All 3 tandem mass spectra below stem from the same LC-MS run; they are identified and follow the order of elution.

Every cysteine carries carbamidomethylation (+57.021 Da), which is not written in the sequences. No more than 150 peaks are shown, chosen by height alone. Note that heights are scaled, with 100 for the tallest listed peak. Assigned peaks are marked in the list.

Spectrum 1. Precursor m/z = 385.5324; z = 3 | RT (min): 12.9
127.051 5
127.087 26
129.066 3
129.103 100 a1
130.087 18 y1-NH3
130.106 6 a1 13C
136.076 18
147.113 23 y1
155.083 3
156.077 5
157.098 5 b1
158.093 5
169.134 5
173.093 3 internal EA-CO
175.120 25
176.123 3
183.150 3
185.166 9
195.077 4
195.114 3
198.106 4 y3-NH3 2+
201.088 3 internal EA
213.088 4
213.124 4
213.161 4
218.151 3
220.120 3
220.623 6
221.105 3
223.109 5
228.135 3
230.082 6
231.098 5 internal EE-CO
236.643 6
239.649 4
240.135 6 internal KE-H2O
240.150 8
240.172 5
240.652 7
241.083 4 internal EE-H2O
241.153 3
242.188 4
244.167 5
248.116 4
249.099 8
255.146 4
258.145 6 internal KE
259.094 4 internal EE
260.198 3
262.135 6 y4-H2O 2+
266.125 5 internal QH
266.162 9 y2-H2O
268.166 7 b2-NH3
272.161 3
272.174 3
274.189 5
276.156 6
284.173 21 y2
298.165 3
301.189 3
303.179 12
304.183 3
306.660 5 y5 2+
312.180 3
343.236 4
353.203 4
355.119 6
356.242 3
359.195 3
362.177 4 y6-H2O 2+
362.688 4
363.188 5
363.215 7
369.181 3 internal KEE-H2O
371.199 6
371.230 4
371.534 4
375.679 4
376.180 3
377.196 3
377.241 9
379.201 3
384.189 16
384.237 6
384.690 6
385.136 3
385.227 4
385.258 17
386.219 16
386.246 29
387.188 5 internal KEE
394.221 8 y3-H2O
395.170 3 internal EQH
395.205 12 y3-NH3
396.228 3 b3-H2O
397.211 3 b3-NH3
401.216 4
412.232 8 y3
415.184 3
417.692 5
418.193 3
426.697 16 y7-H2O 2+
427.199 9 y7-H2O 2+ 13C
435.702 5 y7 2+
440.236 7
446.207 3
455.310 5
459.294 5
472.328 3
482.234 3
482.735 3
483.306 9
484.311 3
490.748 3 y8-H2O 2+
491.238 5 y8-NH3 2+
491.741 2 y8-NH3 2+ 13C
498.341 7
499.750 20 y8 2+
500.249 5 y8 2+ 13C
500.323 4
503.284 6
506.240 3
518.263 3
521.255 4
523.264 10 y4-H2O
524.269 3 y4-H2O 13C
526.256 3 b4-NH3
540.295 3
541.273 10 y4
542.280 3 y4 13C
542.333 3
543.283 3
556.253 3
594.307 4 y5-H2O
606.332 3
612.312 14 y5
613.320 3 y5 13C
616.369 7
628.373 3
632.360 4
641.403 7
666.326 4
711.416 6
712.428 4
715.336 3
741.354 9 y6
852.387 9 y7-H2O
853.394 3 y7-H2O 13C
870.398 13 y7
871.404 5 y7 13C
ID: (carb)-LKEEAEQHK
ID confidence: very high
Mods: carbamylation on the N-terminus
Mass error: +2.3 ppm
Protein's organism: Homo sapiens
Neutral mass: 1153.575 Da

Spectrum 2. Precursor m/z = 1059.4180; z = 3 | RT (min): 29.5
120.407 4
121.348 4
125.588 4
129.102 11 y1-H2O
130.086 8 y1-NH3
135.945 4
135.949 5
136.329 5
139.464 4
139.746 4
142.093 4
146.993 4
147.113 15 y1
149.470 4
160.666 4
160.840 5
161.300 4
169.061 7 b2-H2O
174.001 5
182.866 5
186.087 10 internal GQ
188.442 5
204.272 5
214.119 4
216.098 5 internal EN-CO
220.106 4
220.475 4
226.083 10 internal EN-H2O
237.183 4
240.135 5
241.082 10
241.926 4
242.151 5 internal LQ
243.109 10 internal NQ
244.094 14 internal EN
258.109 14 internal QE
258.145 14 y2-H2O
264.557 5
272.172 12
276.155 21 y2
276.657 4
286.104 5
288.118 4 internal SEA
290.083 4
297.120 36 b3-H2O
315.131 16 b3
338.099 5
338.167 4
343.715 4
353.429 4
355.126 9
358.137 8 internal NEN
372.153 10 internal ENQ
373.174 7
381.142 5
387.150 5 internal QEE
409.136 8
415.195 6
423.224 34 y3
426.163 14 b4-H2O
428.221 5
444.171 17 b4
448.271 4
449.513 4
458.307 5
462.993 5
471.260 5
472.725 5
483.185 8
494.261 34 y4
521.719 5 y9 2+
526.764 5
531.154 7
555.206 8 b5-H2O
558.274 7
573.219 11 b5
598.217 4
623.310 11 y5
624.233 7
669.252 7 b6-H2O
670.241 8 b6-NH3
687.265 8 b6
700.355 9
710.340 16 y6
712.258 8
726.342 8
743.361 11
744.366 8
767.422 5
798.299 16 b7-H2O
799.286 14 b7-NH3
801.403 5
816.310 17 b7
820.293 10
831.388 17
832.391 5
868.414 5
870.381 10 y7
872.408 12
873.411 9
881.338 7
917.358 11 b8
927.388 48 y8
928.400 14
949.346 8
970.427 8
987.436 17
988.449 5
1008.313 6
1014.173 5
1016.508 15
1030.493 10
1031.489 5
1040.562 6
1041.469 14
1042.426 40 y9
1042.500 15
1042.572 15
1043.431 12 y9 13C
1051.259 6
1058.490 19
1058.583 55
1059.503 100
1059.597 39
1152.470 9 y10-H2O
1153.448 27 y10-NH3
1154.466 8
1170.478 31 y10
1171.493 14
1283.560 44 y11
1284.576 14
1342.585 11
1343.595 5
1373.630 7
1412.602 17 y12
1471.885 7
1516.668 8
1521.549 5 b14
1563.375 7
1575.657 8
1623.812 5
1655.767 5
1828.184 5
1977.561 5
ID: EGQEENETCSGGNENQELQDGCSEAFEK as its M+1 isotope
ID confidence: high
Mods: only the fixed ones
Protein's organism: Homo sapiens
Neutral mass: 3175.232 Da (M+1 peak)

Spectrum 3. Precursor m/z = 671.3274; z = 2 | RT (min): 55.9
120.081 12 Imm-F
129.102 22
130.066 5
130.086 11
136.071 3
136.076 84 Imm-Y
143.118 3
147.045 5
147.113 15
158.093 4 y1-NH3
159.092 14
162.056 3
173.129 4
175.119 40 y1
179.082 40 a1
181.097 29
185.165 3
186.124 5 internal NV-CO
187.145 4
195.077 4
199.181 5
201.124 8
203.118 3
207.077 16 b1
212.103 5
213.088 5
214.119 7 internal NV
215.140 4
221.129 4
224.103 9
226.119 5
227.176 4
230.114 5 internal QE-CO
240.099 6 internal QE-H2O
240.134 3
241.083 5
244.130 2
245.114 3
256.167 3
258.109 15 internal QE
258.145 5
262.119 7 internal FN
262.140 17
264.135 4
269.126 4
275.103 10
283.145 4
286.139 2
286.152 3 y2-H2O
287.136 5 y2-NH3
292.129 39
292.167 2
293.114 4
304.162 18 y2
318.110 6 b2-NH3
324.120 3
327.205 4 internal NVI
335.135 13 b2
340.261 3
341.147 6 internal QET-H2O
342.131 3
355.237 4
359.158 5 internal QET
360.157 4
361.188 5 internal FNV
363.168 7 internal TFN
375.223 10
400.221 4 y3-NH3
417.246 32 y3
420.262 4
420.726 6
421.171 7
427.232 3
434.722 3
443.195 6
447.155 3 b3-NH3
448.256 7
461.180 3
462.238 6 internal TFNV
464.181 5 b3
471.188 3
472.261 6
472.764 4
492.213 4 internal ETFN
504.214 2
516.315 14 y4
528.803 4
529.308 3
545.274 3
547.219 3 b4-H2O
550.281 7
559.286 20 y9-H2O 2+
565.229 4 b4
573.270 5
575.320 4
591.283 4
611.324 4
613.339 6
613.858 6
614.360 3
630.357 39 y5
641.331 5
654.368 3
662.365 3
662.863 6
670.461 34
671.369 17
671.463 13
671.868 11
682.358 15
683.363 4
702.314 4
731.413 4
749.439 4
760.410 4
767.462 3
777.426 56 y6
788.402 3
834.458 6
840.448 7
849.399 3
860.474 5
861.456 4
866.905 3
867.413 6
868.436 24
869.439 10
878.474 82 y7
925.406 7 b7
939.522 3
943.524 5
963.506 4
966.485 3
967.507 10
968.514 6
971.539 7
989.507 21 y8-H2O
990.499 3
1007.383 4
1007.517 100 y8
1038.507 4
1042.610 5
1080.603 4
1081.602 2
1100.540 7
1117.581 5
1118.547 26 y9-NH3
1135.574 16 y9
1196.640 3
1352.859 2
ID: (carb)-YQETFNVIER
ID confidence: very high
Mods: carbamylation on the N-terminus
Mass error: +3.1 ppm
Protein's organism: Homo sapiens
Neutral mass: 1340.640 Da

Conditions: Sample organism: Homo sapiens. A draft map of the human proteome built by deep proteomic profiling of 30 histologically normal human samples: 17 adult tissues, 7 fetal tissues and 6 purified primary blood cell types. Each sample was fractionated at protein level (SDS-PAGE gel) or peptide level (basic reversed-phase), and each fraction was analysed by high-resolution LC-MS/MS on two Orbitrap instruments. Experimental condition: clinical group: histologically normal; time: adult; material: monocytes; extract: basic reversed-phase peptide fractionation; method: basic reversed-phase fractionation, LTQ Orbitrap Elite; fraction: 02. The proteins were cleaved with trypsin. Frag. method: HCD.